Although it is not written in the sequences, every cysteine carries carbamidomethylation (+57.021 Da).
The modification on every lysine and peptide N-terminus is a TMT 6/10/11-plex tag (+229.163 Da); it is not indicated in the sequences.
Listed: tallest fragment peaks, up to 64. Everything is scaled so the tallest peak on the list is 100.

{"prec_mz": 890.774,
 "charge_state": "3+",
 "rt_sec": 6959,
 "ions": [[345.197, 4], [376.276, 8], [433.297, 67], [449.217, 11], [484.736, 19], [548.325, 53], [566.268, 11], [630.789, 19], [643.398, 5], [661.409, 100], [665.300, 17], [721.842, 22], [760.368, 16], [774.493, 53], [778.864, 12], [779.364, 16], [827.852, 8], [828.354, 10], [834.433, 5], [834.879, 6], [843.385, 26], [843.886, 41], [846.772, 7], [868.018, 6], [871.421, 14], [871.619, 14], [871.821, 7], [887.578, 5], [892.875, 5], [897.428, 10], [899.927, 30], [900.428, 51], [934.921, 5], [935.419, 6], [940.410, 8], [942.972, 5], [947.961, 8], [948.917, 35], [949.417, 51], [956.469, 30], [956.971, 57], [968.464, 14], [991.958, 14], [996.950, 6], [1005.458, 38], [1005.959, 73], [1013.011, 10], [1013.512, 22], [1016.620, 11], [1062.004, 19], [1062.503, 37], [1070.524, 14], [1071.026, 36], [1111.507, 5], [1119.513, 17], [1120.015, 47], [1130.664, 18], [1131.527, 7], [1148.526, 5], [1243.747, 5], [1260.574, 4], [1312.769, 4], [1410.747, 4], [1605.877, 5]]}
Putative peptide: DATNEHAYES(+79.97)LNELILDGK (high)
Matched intensity: 85% | Cleavages seen: 15 of 18 | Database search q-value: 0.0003 | Protein match: Acidic leucine-rich nuclear phosphoprotein 32-related protein (PF14_0257, Q8ILI6) | Protein positions: 22-40
Peak annotations: 345.20: b1 | 376.28: y1 | 433.30: y2 | 449.22: b6++ | 484.74: b7++ | 548.33: y3 | 566.27: b8++ | 630.79: b9++ | 643.40: y4-H2O | 661.41: y4 | 665.30: b10-H3PO4++ | 721.84: b11-H3PO4++ | 760.37: b5 | 774.49: y5 | 778.86: b12-H3PO4++ | 779.36: b12-H3PO4++ isotope | 827.85: b12++ | 828.35: b12++ isotope | 843.39: b13-H3PO4++ | 843.89: b13-H3PO4++ isotope | 887.58: y6 | 897.43: b6 | 899.93: b14-H3PO4++ | 900.43: b14-H3PO4++ isotope | 940.41: b14-NH3++ | 948.92: b14++ | 949.42: b14++ isotope | 956.47: b15-H3PO4++ | 956.97: b15-H3PO4++ isotope | 968.46: b7 | 996.95: b15-NH3++ | 1005.46: b15++ | 1005.96: b15++ isotope | 1013.01: b16-H3PO4++ | 1013.51: b16-H3PO4++ isotope | 1016.62: y7 | 1062.00: b16++ | 1062.50: b16++ isotope | 1070.52: b17-H3PO4++ | 1119.51: b17++ | 1130.66: y8 | 1131.53: b8 | 1243.75: y9 | 1260.57: b9 | 1312.77: y10-H3PO4 | 1410.75: y10

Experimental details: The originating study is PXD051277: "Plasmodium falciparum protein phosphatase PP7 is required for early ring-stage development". The sample originates from Plasmodium falciparum 3D7. Sample conditions: strain: 3D7 DiCre PP7-HA:loxP; material: schizonts (saponin-lysed parasite pellet); medium: RPMI 1640 with Albumax II in human erythrocytes; extract: SMOAC phosphopeptide enrichment, basic reversed-phase fractionation; tmt channels: vehicle (DMSO) vs rapamycin-induced PP7 disruption, 5 each; fraction: fraction 4. Protease used: trypsin. Fragmentation was carried out by CID, with Orbitrap Eclipse as the instrument.